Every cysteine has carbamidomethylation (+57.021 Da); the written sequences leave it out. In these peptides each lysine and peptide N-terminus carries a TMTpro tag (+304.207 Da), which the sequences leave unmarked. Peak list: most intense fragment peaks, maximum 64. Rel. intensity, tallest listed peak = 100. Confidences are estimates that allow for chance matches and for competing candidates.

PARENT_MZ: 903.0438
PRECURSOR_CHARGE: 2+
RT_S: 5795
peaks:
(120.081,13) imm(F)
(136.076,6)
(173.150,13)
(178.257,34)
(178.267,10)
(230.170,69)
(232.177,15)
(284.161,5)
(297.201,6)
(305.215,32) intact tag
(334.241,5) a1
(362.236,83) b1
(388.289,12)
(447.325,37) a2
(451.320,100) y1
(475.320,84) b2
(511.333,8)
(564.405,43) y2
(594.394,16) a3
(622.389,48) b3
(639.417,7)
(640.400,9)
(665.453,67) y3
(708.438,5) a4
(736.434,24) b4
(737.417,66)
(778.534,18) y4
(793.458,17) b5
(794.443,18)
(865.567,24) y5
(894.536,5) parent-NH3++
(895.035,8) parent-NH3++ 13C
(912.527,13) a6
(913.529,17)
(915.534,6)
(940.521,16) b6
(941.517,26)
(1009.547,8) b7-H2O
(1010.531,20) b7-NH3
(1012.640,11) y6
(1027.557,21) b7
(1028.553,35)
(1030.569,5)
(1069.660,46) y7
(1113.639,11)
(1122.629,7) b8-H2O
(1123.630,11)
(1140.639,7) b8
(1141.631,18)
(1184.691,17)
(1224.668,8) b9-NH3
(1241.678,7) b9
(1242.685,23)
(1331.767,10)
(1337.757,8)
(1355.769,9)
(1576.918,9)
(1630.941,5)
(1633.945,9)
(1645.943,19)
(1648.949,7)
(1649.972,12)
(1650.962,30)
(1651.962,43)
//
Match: GIFNGFSITLK
Confidence: 0.99
Error: -0.7 ppm
Share of listed intensity explained: 57%
Cleavages seen: 10 of 10
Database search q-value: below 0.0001
Protein: Solute carrier family 25 member 3 (Slc25a3, Q8VEM8)
Observed mass: 1804.073 Da
Stretches of unproven order: none

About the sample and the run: The sample was taken from Mus musculus. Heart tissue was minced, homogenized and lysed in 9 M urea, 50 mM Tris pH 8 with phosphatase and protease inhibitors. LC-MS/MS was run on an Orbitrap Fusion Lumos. Conditions of this sample: material: heart. Proteins were subjected to digestion with trypsin. Mass spectrometer: Orbitrap Fusion Lumos. Fragmentation method: HCD.